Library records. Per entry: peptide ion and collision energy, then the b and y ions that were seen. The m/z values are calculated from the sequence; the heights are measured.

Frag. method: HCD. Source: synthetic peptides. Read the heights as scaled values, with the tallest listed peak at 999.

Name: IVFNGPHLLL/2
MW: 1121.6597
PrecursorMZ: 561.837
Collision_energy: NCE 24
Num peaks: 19
132.102 43 y_1
213.160 441 b_2
245.186 45 y_2
360.228 49 b_3
383.206 6 b_7(2+)
439.748 50 b_8(2+)
455.761 94 y_8(2+)
474.271 24 b_4
496.290 102 b_9(2+)
505.295 38 y_9(2+)
531.293 11 b_5
592.382 34 y_5
649.403 97 y_6
763.446 158 y_7
765.404 19 b_7
878.488 55 b_8
910.515 999 y_8
991.572 42 b_9
1009.583 121 y_9

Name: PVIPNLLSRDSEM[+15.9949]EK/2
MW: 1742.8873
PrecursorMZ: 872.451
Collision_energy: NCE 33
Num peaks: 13
147.113 71 y_1
197.128 999 b_2
276.155 31 y_2
310.213 192 b_3
639.265 23 y_5
717.848 349 y_12(2+)
774.390 114 y_13(2+)
997.425 35 y_8
1105.636 34 b_10
1110.510 25 y_9
1321.711 26 b_12
1337.637 35 y_11
1434.689 388 y_12

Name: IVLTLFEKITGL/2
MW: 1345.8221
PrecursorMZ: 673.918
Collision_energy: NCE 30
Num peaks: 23
132.102 136 y_1
189.123 210 y_2
213.160 999 b_2
290.171 135 y_3
326.244 203 b_3
404.234 18 y_7(2+)
427.292 210 b_4
460.776 44 y_8(2+)
472.794 25 b_8(2+)
511.300 23 y_9(2+)
529.336 27 b_9(2+)
531.350 132 y_5
540.376 31 b_5
660.393 181 y_6
807.461 403 y_7
816.487 46 b_7
920.545 231 y_8
944.582 45 b_8
1021.593 232 y_9
1057.666 98 b_9
1134.677 222 y_10
1158.713 51 b_10
1215.735 28 b_11